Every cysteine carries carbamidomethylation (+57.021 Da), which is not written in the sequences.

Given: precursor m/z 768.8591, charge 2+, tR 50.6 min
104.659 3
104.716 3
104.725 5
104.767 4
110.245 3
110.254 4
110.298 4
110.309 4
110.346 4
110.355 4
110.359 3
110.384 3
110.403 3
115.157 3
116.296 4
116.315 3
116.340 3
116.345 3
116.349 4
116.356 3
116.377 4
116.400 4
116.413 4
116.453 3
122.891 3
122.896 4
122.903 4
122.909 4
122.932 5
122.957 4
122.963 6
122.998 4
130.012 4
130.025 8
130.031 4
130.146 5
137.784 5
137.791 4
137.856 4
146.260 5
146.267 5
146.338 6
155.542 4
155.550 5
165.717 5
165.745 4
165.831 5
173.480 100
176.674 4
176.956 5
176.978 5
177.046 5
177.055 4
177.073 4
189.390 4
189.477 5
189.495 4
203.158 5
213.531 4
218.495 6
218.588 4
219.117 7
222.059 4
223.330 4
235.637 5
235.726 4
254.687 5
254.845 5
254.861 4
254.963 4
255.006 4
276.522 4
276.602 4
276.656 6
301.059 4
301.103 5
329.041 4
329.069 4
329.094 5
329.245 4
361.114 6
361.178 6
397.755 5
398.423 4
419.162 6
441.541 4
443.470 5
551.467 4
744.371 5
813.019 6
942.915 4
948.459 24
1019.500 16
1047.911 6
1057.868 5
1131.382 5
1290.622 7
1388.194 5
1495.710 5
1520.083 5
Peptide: M(+15.99)VGDVAGFGPEQASR
P(correct): 0.90
Other possibilities: none found
Error: -0.1 ppm | Share of listed intensity explained: 11% | Cleavages seen: 5 of 14 | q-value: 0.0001 | Protein match: Pyruvate carboxylase (DVU_1834, Q72B06) | Residues: 694-708 | Order not shown by the fragments: M1-V2, G3-D4, G7-F8, G9-R15
Fragment matches:
ion	m/z
a2	219.12
b4	419.16
y7	744.37
y9	948.46
y10	1019.50
y13	1290.62

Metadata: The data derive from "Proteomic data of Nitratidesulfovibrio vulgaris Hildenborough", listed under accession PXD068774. The sample was taken from Nitratidesulfovibrio vulgaris str. Hildenborough. The sample: strain: Hildenborough DSM 644; material: whole cell pellet; treatment: no sulfamethoxazole; dose: 0 µM; medium: hydrogen, acetate, sulfate; time: day 31, late stationary phase; extract: tryptic digest of crude extract. The protease here was trypsin. Instrument: Orbitrap Fusion, HCD.